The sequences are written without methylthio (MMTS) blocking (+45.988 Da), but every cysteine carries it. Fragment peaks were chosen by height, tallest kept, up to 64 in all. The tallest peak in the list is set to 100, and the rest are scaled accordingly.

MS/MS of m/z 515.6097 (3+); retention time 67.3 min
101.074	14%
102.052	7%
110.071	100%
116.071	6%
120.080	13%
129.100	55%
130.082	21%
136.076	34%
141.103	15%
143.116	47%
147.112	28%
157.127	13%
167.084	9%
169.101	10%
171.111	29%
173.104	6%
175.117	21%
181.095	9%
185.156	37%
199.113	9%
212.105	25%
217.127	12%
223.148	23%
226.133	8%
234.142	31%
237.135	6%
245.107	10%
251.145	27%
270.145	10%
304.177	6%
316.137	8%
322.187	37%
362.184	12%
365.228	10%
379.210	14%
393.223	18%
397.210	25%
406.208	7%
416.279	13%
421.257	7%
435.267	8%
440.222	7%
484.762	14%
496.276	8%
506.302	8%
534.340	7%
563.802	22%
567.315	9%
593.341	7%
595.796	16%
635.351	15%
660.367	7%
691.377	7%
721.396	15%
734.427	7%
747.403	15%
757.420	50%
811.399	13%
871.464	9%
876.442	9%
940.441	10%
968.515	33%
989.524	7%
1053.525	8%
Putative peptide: VAAIHIEPM[+15.9949]AVYSK (prob. 99%)
Mods: oxidation on M9 | Monoisotopic mass: 1543.8069 Da | Error: +0.3 ppm | Backbone bonds with an ion: 10 of 13 | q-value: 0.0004 | Measured neutral mass: 1543.807 Da
Assigned peaks: immonium H (110.07), immonium Y (136.08), a2 (143.12), y1 (147.11), b2 (171.11), y2 (234.14), int. AIH (322.19), int. AAIH (393.22), y3 (397.21), y7++ (406.21), int. AIHI (435.27), y4 (496.28), y5 (567.32), y10++ (595.80), b7 (734.43), y7-CH4SO (747.40), y7 (811.40), y8-CH4SO (876.44), y8 (940.44), y9-CH4SO (989.52), y9 (1053.53)

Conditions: Sample source (organism): Campylobacter jejuni subsp. jejuni 81116. Experimental condition: strain: 81116; genome: CP000814; material: cells; extract: periplasmic proteins (osmotic shock, TCA precipitation); medium: BHI with 5% fetal bovine serum; time: 16-18 h; setting: microaerobic, 37 °C. enzyme=trypsin. Recorded on Q Exactive.